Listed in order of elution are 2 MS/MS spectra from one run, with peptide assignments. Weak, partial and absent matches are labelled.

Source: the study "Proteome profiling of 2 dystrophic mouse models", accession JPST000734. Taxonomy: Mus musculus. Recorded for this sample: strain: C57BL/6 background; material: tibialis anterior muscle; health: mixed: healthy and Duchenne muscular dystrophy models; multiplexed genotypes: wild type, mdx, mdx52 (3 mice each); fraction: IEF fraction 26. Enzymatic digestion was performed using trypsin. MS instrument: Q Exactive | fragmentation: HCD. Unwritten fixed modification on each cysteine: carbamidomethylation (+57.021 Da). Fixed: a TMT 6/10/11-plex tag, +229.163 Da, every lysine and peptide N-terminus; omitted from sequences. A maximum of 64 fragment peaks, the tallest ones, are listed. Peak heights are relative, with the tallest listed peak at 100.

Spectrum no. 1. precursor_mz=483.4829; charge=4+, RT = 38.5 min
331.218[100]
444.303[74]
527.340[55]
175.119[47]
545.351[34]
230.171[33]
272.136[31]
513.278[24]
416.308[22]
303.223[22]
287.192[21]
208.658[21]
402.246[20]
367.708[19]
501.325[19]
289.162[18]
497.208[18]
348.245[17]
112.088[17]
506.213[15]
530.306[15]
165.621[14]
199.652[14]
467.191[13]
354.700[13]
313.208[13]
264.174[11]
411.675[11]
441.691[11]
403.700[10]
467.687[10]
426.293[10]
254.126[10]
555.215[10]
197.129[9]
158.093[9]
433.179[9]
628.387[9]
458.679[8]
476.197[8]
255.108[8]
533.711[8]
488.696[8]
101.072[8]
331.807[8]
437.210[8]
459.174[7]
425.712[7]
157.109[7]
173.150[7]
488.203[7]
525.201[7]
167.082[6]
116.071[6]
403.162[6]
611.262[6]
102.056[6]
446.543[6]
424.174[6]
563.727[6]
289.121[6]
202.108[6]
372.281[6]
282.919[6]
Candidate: TITM(ox)LDEQGEQLNR + a calcium ion in place of two protons (+37.947 Da) (site open) - 0.90
Source protein: Synaptosomal-associated protein 23 (Snap23, O09044); Observed mass: 1929.902 Da
Peak identities:
ion	m/z
Imm-Q	101.072
Imm-E	102.056
Imm-R-NH3	112.088
y1-H2O	157.109
y1-NH3	158.093
y1	175.119
tag ion	230.171
y2-NH3	272.136
y2	289.162
a1	303.223
b1	331.218
y3	402.246
a2	416.308
b2-H2O	426.293
y7-NH3++	433.179
y7++	441.691
b2	444.303
y8-H2O++	497.208
y8++	506.213
y4-NH3	513.278
b3-H2O	527.340
y4	530.306
b3	545.351
y9-NH3++	555.215
y9++	563.727
y10-H2O++	611.262
b4-CH4SO	628.387

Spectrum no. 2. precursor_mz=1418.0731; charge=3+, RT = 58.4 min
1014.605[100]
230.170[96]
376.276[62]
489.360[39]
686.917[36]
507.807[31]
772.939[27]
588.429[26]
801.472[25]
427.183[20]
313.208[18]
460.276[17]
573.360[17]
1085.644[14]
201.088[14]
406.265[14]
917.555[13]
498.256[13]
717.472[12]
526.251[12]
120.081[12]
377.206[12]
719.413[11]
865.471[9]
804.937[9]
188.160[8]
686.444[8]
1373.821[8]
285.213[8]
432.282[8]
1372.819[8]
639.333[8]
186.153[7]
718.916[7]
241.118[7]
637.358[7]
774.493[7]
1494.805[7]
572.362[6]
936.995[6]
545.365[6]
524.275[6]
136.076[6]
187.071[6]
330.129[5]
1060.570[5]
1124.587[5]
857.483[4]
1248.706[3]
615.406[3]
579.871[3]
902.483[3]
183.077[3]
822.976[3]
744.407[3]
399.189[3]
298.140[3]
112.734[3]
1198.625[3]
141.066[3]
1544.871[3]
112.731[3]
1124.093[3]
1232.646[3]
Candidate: M(ox)FIIDKVDGDVCSLNEFSITGSTYAPE(me)GEVLK - 0.40; another sequence or form - 0.60
Observed mass: 4251.197 Da
Peak identities:
ion	m/z
Imm-F	120.081
Imm-Y	136.076
int. E(me)G-H2O	183.077
int. GE	187.071
int. E(me)G	201.088
tag ion	230.170
int. PE(me)	241.118
int. PE(me)G	298.140
int. E(me)GE	330.129
y1	376.276
b1	377.206
int. PE(me)GE	427.183
b2-CH4SO	460.276
y2	489.360
y7++	507.807
b2	524.275
int. PE(me)GEV	526.251
int. DKV	572.362
b3-CH4SO	573.360
y3	588.429
b3	637.358
int. PE(me)GEVL	639.333
b4-CH4SO	686.444
y4	717.472
b8++	718.916
b8++ 13C	719.413
y5	774.493
b5-CH4SO	801.472
b10++	804.937
b5	865.471
y6	917.555
y7	1014.605
y8	1085.644
y9	1248.706
b8-CH4SO	1372.819
b8-CH4SO 13C	1373.821
b10-CH4SO	1544.871